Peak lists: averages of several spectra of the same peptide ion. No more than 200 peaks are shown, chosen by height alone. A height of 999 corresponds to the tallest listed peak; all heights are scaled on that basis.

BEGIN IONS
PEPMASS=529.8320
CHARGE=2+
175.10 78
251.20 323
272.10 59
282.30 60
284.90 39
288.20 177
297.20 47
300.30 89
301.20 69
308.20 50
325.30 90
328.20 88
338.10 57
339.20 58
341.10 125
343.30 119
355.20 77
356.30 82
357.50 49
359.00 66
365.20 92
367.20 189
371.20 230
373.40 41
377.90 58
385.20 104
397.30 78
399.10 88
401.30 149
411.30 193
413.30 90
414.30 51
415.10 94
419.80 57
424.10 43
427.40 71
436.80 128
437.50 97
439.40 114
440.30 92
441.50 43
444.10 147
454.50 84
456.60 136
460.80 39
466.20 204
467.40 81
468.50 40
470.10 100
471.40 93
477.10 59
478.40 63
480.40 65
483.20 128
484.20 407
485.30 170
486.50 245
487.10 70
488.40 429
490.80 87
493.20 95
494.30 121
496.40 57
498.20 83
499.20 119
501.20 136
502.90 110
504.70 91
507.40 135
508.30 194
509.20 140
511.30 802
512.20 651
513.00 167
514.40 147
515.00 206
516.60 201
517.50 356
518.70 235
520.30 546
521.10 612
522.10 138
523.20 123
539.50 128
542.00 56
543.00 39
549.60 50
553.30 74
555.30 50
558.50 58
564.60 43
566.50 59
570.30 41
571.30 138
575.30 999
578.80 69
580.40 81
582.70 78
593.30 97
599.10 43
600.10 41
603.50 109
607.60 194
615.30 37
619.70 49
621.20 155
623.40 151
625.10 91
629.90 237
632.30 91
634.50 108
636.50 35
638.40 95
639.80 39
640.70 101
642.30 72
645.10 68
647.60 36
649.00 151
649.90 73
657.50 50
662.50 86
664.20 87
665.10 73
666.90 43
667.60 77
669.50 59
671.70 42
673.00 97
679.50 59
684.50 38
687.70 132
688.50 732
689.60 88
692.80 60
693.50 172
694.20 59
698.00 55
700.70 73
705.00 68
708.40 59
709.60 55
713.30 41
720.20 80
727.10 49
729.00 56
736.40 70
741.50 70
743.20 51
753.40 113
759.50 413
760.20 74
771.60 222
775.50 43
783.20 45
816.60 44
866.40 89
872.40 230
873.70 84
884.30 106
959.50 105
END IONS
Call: VSLALSSLLR (prob. 99%)
Modifications: none
Molecular formula: C47H87N13O14
Residues the ladder does not order: none
What each peak is: 175.10: y1; 272.10: a3; 288.20: y2; 300.30: b3; 343.30: a4; 371.20: b4; 401.30: y3; 466.20: b5-H2O; 467.40: b5-H2O 13C; 484.20: b5; 485.30: b5 13C; 488.40: y4; 521.10: prec-H2O 2+; 553.30: b6-H2O; 571.30: b6; 575.30: y5; 688.50: y6; 689.60: y6 13C; 741.50: y7-H2O; 753.40: b8-H2O; 759.50: y7; 771.60: b8; 872.40: y8; 959.50: y9

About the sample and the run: organism=Schizosaccharomyces pombe. Precursor fragmentation: CID. The fragment scans are low resolution (about ±0.5 m/z).